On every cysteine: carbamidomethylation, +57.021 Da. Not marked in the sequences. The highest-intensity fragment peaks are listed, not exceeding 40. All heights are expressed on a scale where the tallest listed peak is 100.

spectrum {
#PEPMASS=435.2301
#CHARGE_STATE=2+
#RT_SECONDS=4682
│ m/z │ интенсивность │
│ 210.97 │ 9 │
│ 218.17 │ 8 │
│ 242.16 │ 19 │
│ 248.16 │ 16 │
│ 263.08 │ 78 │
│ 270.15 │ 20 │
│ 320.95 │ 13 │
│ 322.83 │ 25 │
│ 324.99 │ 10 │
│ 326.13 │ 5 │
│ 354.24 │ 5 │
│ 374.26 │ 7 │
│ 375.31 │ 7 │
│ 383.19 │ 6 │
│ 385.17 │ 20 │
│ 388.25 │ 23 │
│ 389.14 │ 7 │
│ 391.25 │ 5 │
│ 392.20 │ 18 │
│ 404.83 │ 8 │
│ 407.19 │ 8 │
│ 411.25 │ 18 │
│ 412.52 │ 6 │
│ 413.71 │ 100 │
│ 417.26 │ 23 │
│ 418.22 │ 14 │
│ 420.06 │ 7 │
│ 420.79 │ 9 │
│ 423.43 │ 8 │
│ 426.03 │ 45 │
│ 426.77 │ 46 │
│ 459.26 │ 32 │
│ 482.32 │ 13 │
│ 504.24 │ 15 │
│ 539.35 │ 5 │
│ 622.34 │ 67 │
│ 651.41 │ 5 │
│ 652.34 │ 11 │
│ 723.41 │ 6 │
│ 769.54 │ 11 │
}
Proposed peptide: (+43.01)-GFYAGIAK (prob. 85%)
Modified residues: carbamylation on the N-terminus | Molecular formula: C41H60N10O11 | Theoretical neutral mass: 868.4443 Da | Mass error: +1.5 ppm | Backbone bonds with an ion: 7 of 7 | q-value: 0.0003 | From protein: Polyamine aminopropyltransferase (speE, P70998) | Species: Bacillus subtilis | Observed mass: 868.446 Da | Order not shown by the fragments: none
Ions assigned: 622.34 [y6], 426.03 [precursor-H2O++], 459.26 [y5], 388.25 [y4], 385.17 [y7++], 411.25 [b3], 248.16 [b2], 482.32 [b4], 769.54 [y7], 652.34 [b6], 218.17 [y2], 389.14 [y4 13C], 723.41 [b7], 383.19 [a3], 539.35 [b5]

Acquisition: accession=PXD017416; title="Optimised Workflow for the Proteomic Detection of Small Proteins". organism=Bacillus subtilis subsp. subtilis str. 168. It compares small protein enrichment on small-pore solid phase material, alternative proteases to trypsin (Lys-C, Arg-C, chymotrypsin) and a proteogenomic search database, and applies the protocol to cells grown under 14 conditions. Conditions of this sample: strain: 168 trp+; material: cells; extract: Lys-C digest; method: LTQ Orbitrap Elite, CID. The protease used was trypsin. Fragmentation type: CID. Fragment tolerance: 0.5 m/z.